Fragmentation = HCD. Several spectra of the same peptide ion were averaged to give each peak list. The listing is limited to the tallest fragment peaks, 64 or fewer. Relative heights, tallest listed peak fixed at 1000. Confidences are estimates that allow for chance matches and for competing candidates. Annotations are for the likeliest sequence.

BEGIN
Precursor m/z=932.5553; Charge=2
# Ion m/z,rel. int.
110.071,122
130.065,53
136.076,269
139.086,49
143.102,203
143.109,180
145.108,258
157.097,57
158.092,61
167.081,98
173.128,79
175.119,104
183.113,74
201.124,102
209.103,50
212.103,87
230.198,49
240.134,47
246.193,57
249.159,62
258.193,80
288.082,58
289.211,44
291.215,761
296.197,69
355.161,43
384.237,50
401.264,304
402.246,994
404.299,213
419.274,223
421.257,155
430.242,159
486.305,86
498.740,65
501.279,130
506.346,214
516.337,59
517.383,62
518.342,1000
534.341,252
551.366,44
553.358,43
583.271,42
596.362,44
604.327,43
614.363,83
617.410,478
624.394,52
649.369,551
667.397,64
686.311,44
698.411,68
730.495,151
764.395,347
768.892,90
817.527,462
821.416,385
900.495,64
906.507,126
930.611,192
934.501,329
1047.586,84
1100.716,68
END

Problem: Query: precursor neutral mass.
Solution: Computed: 1863.096 Da. Method: (m/z − 1.00728) × 2.

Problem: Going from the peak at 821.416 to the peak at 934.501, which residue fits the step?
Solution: The spacing of 113.085 matches leucine or isoleucine (L/I), whose residue mass is 113.084.

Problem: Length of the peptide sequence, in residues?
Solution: Residues: 14.

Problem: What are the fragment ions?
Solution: {"y1 +K[+144.1021]": 291.215, "y2 +Q": 419.274, "y3 +V": 518.342, "y4 +V": 617.410, "y5 +L": 730.495, "y6 +S": 817.527, "y7 +I": 930.611, "y9 +GL": 1100.716, "b1 +[+144.1021]-I": 258.193, "b2 +Y": 421.257, "b3 +I": 534.341, "b4 +D": 649.369, "b5 +D": 764.395, "b6 +G": 821.416, "b7 +L": 934.501, "b8 +I": 1047.586, "y2-H2O": 401.264, "y2-NH3": 402.246, "a1": 230.198, "a3": 506.346, "a7": 906.507, "int(IS-CO)": 173.128, "int(IS-H2O)": 183.113, "int(IS)": 201.124, "int(DDG)": 288.082, "immonium Y": 136.076, "tag ion": 145.108}

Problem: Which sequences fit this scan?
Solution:
1) [+144.1021]-IYIDDGLISLVVQK[+144.1021] [0.99]

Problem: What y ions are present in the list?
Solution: y1, y2, y3, y4, y5, y6, y7 and y9.

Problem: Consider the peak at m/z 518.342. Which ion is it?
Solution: Assignment for m/z 518.342: y3, i.e. the last 3 residues (VQK), charge 1+.